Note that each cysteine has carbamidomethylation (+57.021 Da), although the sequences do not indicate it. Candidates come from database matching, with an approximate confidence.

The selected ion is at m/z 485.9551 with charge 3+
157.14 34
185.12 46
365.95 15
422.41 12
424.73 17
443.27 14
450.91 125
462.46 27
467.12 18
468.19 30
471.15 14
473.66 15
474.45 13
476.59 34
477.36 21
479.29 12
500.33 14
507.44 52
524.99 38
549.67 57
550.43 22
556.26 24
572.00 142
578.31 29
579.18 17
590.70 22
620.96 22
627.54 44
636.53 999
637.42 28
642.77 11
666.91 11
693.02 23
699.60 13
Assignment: ALEELGLVSQIKR, 99%
Molecular formula: C64H114N18O20; Calculated monoisotopic mass: 1454.8457 Da; Cleavages seen: 5 of 12; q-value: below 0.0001; Order not fixed by the main ion series: G6-R13
Fragment ions:
ion	m/z
b2	185.12
y8^2	450.91
y12^3	462.46
y9^2	507.44
b5	556.26
y10^2	572.00
y11^2	636.53
y12^2	693.02

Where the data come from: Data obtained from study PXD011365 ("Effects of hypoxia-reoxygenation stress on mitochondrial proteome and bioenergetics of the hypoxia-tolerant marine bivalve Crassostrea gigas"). Species sampled: Magallana gigas. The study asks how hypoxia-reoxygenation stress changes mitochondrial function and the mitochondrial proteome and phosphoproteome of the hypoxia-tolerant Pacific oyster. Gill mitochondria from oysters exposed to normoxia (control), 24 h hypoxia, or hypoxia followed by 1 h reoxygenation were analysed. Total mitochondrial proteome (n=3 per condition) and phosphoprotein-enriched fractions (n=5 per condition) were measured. The sample: material: gill mitochondria; extract: phosphoprotein-enriched mitochondrial proteins. The protein sample was treated with trypsin for digestion. Fragment tolerance: 0.5 m/z.